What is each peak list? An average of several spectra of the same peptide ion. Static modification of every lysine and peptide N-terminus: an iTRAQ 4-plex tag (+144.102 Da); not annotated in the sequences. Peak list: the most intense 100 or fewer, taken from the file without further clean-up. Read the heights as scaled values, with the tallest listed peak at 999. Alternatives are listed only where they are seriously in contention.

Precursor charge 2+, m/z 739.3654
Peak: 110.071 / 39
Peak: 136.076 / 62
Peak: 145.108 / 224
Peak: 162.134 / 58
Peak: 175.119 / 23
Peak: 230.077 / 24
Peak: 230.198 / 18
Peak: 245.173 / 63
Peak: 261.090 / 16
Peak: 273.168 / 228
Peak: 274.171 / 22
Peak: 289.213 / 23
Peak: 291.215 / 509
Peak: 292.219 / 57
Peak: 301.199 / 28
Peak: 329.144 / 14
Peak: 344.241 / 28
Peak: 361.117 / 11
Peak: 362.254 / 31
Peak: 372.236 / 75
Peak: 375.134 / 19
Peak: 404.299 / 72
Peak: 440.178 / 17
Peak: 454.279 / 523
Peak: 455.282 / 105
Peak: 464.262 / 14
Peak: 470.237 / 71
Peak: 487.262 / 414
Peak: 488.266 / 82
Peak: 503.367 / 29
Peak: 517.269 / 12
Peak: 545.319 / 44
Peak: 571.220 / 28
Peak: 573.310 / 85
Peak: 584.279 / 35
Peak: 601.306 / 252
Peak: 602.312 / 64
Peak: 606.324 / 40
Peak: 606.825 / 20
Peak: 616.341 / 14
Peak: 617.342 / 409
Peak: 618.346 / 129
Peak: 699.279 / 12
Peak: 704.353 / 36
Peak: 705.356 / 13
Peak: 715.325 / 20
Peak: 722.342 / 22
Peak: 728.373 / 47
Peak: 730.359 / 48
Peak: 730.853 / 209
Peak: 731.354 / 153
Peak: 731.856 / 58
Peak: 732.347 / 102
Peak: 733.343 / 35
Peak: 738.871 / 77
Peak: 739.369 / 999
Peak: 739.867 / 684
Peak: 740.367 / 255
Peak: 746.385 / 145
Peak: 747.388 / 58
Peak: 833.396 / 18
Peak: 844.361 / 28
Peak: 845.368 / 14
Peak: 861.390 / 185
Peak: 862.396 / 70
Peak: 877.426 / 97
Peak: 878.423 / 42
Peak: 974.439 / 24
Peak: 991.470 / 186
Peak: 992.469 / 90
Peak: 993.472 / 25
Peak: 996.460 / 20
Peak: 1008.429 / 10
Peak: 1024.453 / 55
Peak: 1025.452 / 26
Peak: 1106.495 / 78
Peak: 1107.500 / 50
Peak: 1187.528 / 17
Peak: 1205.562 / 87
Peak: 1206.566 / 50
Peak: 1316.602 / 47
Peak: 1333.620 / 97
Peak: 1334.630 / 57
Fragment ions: 291.22 = y(1), 454.28 = y(2), 617.34 = y(3), 746.39 = y(4), 877.43 = y(5), 991.47 = y(6), 1106.50 = y(7), 1205.56 = y(8), 273.17 = b(1), 372.24 = b(2), 487.26 = b(3), 601.31 = b(4), 732.35 = b(5), 861.39 = b(6), 1024.45 = b(7), 728.37 = y(4)-H2O, 974.44 = y(6)-NH3, 470.24 = b(3)-NH3, 584.28 = b(4)-NH3, 715.33 = b(5)-NH3, 844.36 = b(6)-NH3, 245.17 = a(1), 344.24 = a(2), 573.31 = a(4), 704.35 = a(5), 833.40 = a(6), 996.46 = a(7), 730.36 = precursor-H2O(2+), 730.85 = precursor-NH3(2+), 739.37 = precursor(2+), 230.08 = int. DN, 261.09 = int. ME, 329.14 = int. VDN, 361.12 = int. DNM, 375.13 = int. NME, 136.08 = immonium Y, 145.11 = intact tag, 274.17 = b(1) M+1, 292.22 = y(1) M+1, 455.28 = y(2) M+1, 488.27 = b(3) M+1, 602.31 = b(4) M+1, 618.35 = y(3) M+1, 705.36 = a(5) M+1, 731.35 = precursor-NH3(2+) M+1, 731.86 = precursor-NH3(2+) M+2, 733.34 = b(5) M+1, 739.87 = precursor(2+) M+1, 740.37 = precursor(2+) M+2, 747.39 = y(4) M+1, 845.37 = b(6)-NH3 M+1, 862.40 = b(6) M+1, 878.42 = y(5) M+1, 992.47 = y(6) M+1, 993.47 = y(6) M+2, 1025.45 = b(7) M+1, 1107.50 = y(7) M+1, 1206.57 = y(8) M+1
Proposed sequence: QVDNMEYYK, 99%
PTMs: only the fixed ones
Monoisotopic mass: 1476.7163 Da

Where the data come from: Source organism: Plasmodium falciparum. Fragmentation was done with HCD.